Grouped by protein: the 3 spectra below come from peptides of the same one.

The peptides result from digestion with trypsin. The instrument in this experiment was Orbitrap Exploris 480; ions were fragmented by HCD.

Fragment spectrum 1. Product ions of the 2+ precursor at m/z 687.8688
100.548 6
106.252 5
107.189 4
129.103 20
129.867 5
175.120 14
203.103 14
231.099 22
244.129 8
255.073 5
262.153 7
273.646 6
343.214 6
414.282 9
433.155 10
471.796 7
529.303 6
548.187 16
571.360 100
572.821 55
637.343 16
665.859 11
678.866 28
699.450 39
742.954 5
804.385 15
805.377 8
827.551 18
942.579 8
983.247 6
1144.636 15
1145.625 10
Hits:
1. TESDDKKPIVSR - high, 99%
Annotation:
100.548 6 ?
106.252 5 ?
107.189 4 ?
129.103 20 ?
129.867 5 ?
175.120 14 y1
203.103 14 a2
231.099 22 b2
244.129 8 int DK
255.073 5 ?
262.153 7 y2
273.646 6 ?
343.214 6 y3-H2O
414.282 9 y7^2
433.155 10 b4
471.796 7 y8^2
529.303 6 y9^2
548.187 16 b5
571.360 100 y5
572.821 55 y10^2
637.343 16 y11^2
665.859 11 ?
678.866 28 prec-H2O^2
699.450 39 y6
742.954 5 ?
804.385 15 b7
805.377 8 ?
827.551 18 y7
942.579 8 y8
983.247 6 ?
1144.636 15 y10
1145.625 10 ?

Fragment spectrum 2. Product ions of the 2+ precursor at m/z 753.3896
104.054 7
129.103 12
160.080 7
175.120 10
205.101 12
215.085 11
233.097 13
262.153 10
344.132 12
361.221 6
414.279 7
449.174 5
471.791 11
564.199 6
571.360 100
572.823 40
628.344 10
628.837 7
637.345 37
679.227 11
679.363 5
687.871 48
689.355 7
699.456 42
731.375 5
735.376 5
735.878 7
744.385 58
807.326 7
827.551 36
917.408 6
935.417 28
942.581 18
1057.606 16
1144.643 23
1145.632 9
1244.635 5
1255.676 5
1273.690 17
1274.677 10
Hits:
1. MTESDDKKPIVSR - high, 99%
Annotation:
104.054 7 imm. M
129.103 12 ?
160.080 7 ?
175.120 10 y1
205.101 12 a2
215.085 11 b2-H2O
233.097 13 b2
262.153 10 y2
344.132 12 b3-H2O
361.221 6 y3
414.279 7 y7^2
449.174 5 b4
471.791 11 y8^2
564.199 6 b5
571.360 100 y5
572.823 40 y10^2
628.344 10 y11-H2O^2
628.837 7 y11-NH3^2
637.345 37 y11^2
679.227 11 b6
679.363 5 y12-NH3^2
687.871 48 y12^2
689.355 7 ?
699.456 42 y6
731.375 5 ?
735.376 5 ?
735.878 7 ?
744.385 58 prec-H2O^2
807.326 7 b7
827.551 36 y7
917.408 6 b8-H2O
935.417 28 b8
942.581 18 y8
1057.606 16 y9
1144.643 23 y10
1145.632 9 ?
1244.635 5 b11
1255.676 5 y11-H2O
1273.690 17 y11
1274.677 10 ?

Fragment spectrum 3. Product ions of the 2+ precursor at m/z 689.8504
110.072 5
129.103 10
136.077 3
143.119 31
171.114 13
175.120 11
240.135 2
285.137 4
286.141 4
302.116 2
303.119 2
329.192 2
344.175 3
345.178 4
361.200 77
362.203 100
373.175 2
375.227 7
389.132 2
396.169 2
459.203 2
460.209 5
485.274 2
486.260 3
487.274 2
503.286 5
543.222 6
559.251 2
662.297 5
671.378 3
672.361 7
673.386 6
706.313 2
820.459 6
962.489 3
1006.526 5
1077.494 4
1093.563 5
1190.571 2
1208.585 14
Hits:
1. AVDSGEFGIQKDL - high, 99%
Annotation:
110.072 5 ?
129.103 10 ?
136.077 3 ?
143.119 31 a2
171.114 13 b2
175.120 11 ?
240.135 2 ?
285.137 4 ?
286.141 4 b3
302.116 2 ?
303.119 2 ?
329.192 2 ?
344.175 3 ?
345.178 4 a4
361.200 77 ?
362.203 100 ?
373.175 2 b4
375.227 7 y3
389.132 2 int DSGE
396.169 2 ?
459.203 2 ?
460.209 5 ?
485.274 2 y4-H2O
486.260 3 y4-NH3
487.274 2 ?
503.286 5 y4
543.222 6 ?
559.251 2 ?
662.297 5 ?
671.378 3 ?
672.361 7 ?
673.386 6 y6
706.313 2 b7
820.459 6 y7
962.489 3 ?
1006.526 5 y9
1077.494 4 ?
1093.563 5 y10
1190.571 2 y11-H2O
1208.585 14 y11

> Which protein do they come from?
Transcription antitermination protein NusB (nusB, A0A4P6HS89, Solidesulfovibrio carbinolicus).

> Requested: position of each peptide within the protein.
MTESDDKKPIVSR (1-13), TESDDKKPIVSR (2-13), AVDSGEFGIQKDL (147-159).

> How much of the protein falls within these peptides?
26 of 159 residues covered (16%).